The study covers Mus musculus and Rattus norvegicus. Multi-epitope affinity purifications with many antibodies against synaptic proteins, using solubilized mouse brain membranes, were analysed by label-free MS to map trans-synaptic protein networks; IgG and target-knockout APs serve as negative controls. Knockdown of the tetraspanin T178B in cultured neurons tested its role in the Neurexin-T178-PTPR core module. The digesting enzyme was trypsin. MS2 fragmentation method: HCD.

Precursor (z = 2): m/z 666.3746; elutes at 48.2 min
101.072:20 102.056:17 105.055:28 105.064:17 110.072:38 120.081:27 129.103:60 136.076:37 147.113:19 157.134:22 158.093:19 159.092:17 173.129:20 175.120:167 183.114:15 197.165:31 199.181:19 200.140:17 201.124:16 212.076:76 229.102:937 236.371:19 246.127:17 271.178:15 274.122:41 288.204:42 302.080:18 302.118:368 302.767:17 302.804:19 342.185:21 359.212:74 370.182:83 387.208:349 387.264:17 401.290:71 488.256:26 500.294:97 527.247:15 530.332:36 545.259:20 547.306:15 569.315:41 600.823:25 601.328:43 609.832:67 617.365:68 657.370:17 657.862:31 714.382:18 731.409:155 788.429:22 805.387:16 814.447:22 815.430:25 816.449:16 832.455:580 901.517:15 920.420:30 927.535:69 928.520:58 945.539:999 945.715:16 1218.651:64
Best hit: AAMILRESLEAK (confidence 85%)
Bond coverage: 5 of 11 | Order not shown by the fragments: A1-M3, R6-E7, S8-A11
Assigned peaks: imm E 102.056 | y1-H2O 129.103 | y1 147.113 | y2-H2O 200.140 | y2-NH3 201.124 | a3 246.127 | b3 274.122 | a4 359.212 | b4 387.208 | b5 500.294 | y5 547.306 | prec-H2O++ 657.370 | prec-NH3++ 657.862 | y7-H2O 814.447 | y7-NH3 815.430 | y7 832.455 | y8-H2O 927.535 | y8-NH3 928.520 | y8 945.539